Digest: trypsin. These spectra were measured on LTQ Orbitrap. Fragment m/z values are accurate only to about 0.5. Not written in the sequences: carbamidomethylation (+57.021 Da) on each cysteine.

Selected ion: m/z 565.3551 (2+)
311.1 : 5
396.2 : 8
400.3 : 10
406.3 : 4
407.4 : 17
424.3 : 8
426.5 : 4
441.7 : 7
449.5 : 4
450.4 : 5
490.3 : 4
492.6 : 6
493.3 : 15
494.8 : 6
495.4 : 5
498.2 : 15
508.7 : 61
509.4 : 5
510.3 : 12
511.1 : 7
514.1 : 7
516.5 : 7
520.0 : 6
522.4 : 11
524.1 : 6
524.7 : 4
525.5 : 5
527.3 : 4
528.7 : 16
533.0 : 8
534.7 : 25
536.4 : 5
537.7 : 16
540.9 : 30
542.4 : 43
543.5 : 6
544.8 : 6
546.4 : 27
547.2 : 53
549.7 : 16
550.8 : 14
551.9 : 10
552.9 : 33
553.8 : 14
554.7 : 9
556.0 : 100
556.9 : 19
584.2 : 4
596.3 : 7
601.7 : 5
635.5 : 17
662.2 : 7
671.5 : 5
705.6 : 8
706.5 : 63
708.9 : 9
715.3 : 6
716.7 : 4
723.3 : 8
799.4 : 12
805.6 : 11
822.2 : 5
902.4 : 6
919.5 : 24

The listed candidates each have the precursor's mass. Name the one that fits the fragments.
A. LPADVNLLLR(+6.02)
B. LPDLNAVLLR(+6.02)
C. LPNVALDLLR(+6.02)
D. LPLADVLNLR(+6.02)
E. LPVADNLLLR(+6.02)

The peptide is LPNVALDLLR(+6.02) (C).

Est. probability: 0.99
Marked peaks: 396.2 a(4); 406.3 b(4)-H2O; 407.4 y(3); 424.3 b(4); 495.4 b(5); 508.7 y(9)²⁺; 522.4 y(4); 556.0 parent-H2O²⁺; 635.5 y(5); 706.5 y(6); 723.3 b(7); 805.6 y(7); 919.5 y(8)